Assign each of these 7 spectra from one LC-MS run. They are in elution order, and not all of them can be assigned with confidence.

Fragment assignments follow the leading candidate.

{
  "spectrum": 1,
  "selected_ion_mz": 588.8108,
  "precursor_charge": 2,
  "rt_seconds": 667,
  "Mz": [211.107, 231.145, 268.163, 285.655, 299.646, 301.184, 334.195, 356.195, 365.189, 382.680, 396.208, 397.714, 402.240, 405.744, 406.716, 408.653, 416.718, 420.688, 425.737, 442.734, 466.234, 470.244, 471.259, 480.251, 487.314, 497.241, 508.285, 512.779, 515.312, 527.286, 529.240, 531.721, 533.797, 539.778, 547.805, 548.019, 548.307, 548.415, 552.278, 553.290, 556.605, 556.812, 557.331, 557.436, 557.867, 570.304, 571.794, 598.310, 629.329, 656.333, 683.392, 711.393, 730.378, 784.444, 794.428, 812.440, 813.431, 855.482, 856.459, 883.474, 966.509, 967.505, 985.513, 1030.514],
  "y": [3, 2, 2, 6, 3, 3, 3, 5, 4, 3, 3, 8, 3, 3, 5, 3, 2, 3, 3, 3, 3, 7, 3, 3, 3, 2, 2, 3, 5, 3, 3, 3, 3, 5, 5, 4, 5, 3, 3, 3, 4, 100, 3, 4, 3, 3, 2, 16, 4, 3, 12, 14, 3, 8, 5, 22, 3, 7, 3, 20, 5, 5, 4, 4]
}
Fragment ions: 365.19: y3 +AM(ox)K, 466.23: y4 +T, 470.24: b3 +(cam)-RQQ, 598.31: b4 +Q, 711.39: b5 +L, 356.20: b5²⁺, 812.44: b6 +T, 406.72: b6²⁺, 883.47: b7 +A, 1030.51: b8 +M(ox), 794.43: b6-H2O, 397.71: b6-H2O²⁺, 966.51: b8-CH4SO, 683.39: a5, 784.44: a6, 855.48: a7, 556.81: p-CH4SO²⁺, 471.26: QQLT internal, 967.51: b8-CH4SO iso1
Sequence: (cam)-RQQQLTAM(ox)K, 45%

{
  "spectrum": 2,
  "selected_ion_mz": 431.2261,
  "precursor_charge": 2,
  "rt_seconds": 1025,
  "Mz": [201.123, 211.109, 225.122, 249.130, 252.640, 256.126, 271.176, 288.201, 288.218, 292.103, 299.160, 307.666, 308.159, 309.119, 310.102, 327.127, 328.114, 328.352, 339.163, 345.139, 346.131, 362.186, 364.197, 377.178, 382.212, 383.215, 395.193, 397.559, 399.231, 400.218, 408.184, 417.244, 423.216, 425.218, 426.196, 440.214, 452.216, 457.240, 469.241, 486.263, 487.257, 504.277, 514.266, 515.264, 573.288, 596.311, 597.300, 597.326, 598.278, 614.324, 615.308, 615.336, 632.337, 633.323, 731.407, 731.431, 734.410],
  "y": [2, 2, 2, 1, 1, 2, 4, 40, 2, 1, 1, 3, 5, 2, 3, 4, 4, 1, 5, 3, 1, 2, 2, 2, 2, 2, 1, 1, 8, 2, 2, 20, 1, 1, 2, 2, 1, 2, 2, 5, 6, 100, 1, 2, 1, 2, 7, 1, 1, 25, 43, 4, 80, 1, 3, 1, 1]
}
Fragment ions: 288.20: y2 +LR, 417.24: y3 +E, 504.28: y4 +S, 252.64: y4²⁺, 632.34: y5 +Q, 731.41: y6 +V, 271.18: y2-NH3, 399.23: y3-H2O, 400.22: y3-NH3, 486.26: y4-H2O, 487.26: y4-NH3, 614.32: y5-H2O, 615.31: y5-NH3, 307.67: y5-H2O²⁺, 308.16: y5-NH3²⁺, 211.11: b2-H2O, 339.16: b3-H2O, 426.20: b4-H2O, 201.12: a2, 327.13: QSE-H2O internal, 345.14: QSE internal
Sequence: EVQSELR picked at isotope +1, 99%
Calculated mass: 859.4399 Da
Matched intensity: 85%

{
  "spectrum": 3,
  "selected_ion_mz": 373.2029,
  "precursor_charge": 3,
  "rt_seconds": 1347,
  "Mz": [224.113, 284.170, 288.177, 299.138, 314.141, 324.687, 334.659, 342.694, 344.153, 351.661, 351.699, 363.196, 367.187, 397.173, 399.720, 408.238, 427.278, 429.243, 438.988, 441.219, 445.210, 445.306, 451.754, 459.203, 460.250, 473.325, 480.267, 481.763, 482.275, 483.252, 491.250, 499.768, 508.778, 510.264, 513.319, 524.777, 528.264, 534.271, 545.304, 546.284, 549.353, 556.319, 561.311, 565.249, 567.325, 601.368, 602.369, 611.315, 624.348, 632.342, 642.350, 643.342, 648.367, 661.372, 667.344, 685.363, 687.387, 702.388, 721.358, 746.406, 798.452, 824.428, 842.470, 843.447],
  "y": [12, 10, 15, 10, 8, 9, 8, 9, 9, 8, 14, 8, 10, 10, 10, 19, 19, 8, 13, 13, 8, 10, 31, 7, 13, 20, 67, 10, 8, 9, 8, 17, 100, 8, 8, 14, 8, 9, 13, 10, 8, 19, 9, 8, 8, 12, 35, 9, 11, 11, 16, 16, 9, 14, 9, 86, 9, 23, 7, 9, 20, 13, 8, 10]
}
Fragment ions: 702.39: y5, 351.70: y5²⁺, 408.24: y6²⁺ +L, 451.75: y7²⁺ +S, 480.27: y8²⁺ +G, 508.78: y9²⁺ +G, 427.28: y3-NH3, 556.32: y4-NH3, 685.36: y5-NH3, 342.69: y5-H2O²⁺, 798.45: y6-NH3, 399.72: y6-NH3²⁺, 499.77: y9-H2O²⁺
Sequence: TGGSLEELRR, 99%
Calculated mass: 1116.5887 Da
Matched intensity: 44%
Protein match: DNA-dependent protein kinase catalytic subunit (PRKDC, P78527)
Cleavage: one end was not made by the enzyme

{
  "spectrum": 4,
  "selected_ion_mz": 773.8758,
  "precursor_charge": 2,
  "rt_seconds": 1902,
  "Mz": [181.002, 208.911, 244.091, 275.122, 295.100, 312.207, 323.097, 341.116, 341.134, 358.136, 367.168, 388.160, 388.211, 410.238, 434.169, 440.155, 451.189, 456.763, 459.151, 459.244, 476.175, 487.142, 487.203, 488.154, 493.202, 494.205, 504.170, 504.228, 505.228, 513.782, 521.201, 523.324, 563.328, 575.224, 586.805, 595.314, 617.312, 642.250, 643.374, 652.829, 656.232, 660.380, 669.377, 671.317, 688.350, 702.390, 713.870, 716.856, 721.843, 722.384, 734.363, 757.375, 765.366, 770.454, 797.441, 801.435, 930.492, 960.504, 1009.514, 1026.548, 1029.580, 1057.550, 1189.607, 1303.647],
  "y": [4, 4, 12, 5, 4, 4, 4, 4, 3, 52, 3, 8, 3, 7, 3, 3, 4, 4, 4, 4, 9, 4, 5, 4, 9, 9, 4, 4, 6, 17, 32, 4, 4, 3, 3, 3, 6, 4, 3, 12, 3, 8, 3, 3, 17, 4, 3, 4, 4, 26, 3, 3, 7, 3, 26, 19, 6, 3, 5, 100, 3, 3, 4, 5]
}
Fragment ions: 367.17: y3 +HPN, 504.23: y4 +H, 617.31: y5 +I, 688.35: y6 +A, 801.44: y7 +I, 1026.55: y10 +PGA, 513.78: y10²⁺, 1189.61: y11 +Y, 595.31: y11²⁺, 1303.65: y12 +N, 244.09: b2 +DQ, 358.14: b3 +N, 521.20: b4 +Y, 487.20: y4-NH3, 671.32: y6-NH3, 1009.51: y10-NH3, 586.81: y11-NH3²⁺, 341.12: b3-NH3, 504.17: b4-NH3, 493.20: a4, 765.37: p-NH3²⁺, 275.12: HH internal, 388.21: IHH internal, 410.24: PGAIA internal, 459.24: AIHH internal, 523.32: PGAIAI internal
Sequence: DQNYPGAIAIHHPN, 99%
Calculated mass: 1545.7324 Da
Matched intensity: 61%
Protein match: Protease 1 (P15636)
Cleavage: one end was not made by the enzyme

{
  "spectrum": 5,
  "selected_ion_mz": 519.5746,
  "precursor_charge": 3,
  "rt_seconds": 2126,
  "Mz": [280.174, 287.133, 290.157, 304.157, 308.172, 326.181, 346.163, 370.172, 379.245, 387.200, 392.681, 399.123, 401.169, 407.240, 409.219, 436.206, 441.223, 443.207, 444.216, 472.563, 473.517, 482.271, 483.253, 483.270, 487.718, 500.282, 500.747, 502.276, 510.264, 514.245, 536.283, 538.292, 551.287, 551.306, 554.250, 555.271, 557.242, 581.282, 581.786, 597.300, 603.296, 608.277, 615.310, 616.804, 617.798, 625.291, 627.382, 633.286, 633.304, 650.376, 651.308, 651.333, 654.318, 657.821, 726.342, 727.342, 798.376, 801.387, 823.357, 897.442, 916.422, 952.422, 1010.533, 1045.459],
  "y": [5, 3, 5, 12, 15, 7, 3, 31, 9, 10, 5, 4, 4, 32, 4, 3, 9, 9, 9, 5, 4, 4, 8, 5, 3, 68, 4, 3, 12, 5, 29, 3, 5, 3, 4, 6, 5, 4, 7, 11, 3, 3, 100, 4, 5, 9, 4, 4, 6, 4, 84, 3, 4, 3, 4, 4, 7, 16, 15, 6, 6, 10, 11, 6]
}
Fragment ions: 304.16: y2 +ER, 625.29: y9²⁺, 308.17: b3 +HGI, 407.24: b4 +V, 536.28: b5 +E, 651.31: b6 +D, 952.42: b8 +WD, 287.13: y2-NH3, 290.16: b3-H2O, 633.30: b6-H2O, 280.17: a3, 379.25: a4
Sequence: HGIVEDWDLM(cam)ER, 35%

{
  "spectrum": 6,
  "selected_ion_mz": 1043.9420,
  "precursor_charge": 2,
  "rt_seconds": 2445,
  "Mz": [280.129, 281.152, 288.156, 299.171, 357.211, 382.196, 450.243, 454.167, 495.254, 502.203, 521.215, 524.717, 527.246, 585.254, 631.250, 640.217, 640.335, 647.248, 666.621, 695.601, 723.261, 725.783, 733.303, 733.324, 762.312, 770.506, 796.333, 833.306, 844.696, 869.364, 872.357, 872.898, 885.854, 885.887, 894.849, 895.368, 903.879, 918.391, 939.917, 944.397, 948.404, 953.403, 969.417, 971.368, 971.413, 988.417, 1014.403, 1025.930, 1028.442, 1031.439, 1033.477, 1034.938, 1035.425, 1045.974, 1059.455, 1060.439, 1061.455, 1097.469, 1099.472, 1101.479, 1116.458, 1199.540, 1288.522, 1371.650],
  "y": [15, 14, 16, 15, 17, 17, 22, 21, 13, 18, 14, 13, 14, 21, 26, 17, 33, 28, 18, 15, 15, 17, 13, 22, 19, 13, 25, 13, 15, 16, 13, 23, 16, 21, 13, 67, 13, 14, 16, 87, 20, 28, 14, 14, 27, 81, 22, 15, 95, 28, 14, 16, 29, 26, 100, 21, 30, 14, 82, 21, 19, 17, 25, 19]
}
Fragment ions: 281.15: y2 +VY, 382.20: y3 +T, 971.41: y9, 1028.44: y10 +G, 1099.47: y11 +A, 631.25: b5, 988.42: b8 +EEV, 1059.46: b9 +A, 1116.46: b10 +G, 1288.52: b12 +GD, 903.88: b17²⁺, 953.40: b18²⁺ +V, 971.37: b8-NH3, 521.22: b9-H2O²⁺, 894.85: b17-H2O²⁺, 895.37: b17-NH3²⁺, 944.40: b18-H2O²⁺, 1034.94: p-H2O²⁺, 1035.43: p-NH3²⁺, 288.16: STV internal
Sequence: DKEEEEEVAGGDC(cam)IGSTVY, 80%

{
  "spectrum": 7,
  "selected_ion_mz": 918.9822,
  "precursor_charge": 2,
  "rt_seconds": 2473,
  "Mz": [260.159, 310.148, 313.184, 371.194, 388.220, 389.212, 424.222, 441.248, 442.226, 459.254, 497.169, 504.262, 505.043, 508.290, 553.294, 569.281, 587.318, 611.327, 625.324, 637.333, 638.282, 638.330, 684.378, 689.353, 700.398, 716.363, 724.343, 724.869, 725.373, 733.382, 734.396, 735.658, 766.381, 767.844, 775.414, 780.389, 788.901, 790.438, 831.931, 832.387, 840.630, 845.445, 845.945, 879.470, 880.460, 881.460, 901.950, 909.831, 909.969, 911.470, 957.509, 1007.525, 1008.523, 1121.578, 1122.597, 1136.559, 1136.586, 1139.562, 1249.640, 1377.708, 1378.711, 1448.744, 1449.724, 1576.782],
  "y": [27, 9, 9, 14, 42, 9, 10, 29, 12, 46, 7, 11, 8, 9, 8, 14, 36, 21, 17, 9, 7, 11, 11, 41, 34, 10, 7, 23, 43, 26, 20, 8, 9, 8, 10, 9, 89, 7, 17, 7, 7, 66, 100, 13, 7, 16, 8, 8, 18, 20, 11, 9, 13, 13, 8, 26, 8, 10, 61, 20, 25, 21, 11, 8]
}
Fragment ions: 1136.56: y9, 1249.64: y10 +I, 625.32: y10²⁺, 1377.71: y11 +Q, 689.35: y11²⁺, 459.25: b5, 587.32: b6 +Q, 700.40: b7 +I, 1576.78: b14, 845.45: y7-NH3, 441.25: b5-H2O, 442.23: b5-NH3, 909.97: p-NH3²⁺, 1378.71: y11 iso1
Sequence: SVSGKQIC(cam)NLKC(cam)SNLK picked at isotope +1, 30%

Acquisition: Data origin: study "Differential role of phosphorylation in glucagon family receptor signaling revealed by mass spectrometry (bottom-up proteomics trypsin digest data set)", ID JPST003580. Sample source (organism): Homo sapiens. The protease here was trypsin.